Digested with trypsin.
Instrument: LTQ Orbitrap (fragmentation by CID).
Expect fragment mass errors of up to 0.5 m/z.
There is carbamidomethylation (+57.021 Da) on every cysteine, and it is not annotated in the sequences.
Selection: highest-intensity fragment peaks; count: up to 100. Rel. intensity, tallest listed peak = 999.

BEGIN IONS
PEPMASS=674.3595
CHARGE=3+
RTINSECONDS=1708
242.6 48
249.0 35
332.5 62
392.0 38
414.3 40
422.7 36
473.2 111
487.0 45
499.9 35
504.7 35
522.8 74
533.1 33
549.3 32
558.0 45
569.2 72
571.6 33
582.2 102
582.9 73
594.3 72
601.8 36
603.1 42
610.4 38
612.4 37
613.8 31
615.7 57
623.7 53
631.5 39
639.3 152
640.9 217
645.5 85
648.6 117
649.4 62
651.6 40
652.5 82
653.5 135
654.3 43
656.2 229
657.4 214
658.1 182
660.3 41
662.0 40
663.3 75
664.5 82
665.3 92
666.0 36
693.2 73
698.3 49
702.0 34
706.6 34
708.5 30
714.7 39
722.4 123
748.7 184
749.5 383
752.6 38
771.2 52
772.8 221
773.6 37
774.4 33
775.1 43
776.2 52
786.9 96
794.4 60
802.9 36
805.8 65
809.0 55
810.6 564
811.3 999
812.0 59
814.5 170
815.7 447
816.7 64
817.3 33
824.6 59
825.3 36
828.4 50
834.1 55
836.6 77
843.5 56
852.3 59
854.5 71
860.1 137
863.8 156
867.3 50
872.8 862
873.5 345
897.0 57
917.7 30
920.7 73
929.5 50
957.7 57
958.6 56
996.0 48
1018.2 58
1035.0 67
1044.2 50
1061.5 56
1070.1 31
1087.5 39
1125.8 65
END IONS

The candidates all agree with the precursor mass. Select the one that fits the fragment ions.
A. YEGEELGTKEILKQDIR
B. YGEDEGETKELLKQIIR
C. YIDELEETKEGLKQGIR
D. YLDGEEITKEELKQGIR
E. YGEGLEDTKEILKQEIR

D

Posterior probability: 99%
Peaks accounted for: 473.2 y4; 645.5 b11-H2O 2+; 658.1 y11 2+; 722.4 y12 2+; 786.9 y13 2+; 815.7 y14 2+; 843.5 y7; 872.8 y15 2+